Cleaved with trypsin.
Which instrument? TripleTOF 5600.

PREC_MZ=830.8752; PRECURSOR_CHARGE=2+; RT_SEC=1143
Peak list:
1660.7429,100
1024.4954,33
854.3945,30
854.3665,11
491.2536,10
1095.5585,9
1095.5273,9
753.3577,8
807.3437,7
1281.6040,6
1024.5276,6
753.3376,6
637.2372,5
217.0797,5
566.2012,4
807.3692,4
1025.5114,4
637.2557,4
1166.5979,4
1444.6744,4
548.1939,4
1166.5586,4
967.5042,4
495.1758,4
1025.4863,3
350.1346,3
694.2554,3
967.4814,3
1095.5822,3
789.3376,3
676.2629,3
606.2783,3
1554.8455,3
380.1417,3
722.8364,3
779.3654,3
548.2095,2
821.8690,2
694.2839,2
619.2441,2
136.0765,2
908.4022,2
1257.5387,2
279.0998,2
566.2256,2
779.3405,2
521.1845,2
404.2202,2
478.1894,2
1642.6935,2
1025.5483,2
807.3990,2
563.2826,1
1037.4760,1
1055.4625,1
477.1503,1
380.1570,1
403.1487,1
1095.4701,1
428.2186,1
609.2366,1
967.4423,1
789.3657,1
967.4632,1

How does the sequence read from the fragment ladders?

From precursor m/z 830.8752 and charge 2+, the neutral mass comes to 1659.736 Da.

In the y series, reading runs from the C-terminus and begins at water plus a proton (19.018):
y? 404.2202: +385.2024 = unidentified residues
y? 491.2536: +87.0334 = S
y? 606.2783: +115.0247 = D
y? 753.3577: +147.0794 = F
y? 854.3945: +101.0368 = T
y? 967.4814: +113.0869 = L/I
y? 1024.4954: +57.0140 = G
y? 1281.6040: +257.1086 = possibly A + W, or E + Q
y? 1444.6744: +163.0704 = Y
Subtract the last y ion from the whole peptide (MH+): 216.07 = possibly D + T, or E + S

b series, read from the N-terminus, starting from a proton (1.007):
b2 217.0797: +216.0724 = possibly D + T, or E + S
b3 380.1417: +163.0620 = Y
b4 495.1758: +115.0341 = D
b5 566.2012: +71.0254 = A
b6 637.2372: +71.0360 = A
b7 694.2554: +57.0182 = G
b8 807.3437: +113.0883 = L/I
b9 908.4022: +101.0585 = T
b10 1055.4625: +147.0603 = F
b12 1257.5387: +202.0762 = possibly A + M, or D + S, or T + T
MH+ minus water minus the last b ion: 385.19 = unidentified residues

These steps get as far as <gap 216.0724>YDAAGLTFDS<gap 385.2024>, leaving the gaps open. Any L could be I.

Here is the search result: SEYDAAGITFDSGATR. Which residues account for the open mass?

The gap of 216.0724 is SE, calculated 216.075.
The gap of 385.2024 is GATR, calculated 385.207.
Whole peptide: calculated 1659.738 Da, measured 1659.736.

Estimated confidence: very high
Interpreted peaks: imm(Y) at 136.0765 | b2 at 217.0797 | int(YD) at 279.0998 | int(YDA) at 350.1346 | b3 at 380.1417 | y4 at 404.2202 | b4-H2O at 477.1503 | y5 at 491.2536 | b4 at 495.1758 | b5-H2O at 548.1939 | b5 at 566.2012 | y6 at 606.2783 | b6-H2O at 619.2441 | b6 at 637.2372 | b7-H2O at 676.2629 | b7 at 694.2554 | y14++ at 722.8364 | y7 at 753.3577 | b8-H2O at 789.3376 | b8 at 807.3437 | prec-H2O++ at 821.8690 | y8 at 854.3945 | b9 at 908.4022 | y9 at 967.4814 | y10 at 1024.4954 | y10 13C at 1025.4863 | y10 13C at 1025.5114 | b10-H2O at 1037.4760 | b10 at 1055.4625 | y11 at 1095.5585 | y12 at 1166.5979 | b12 at 1257.5387 | y13 at 1281.6040 | y14 at 1444.6744 | prec at 1660.7429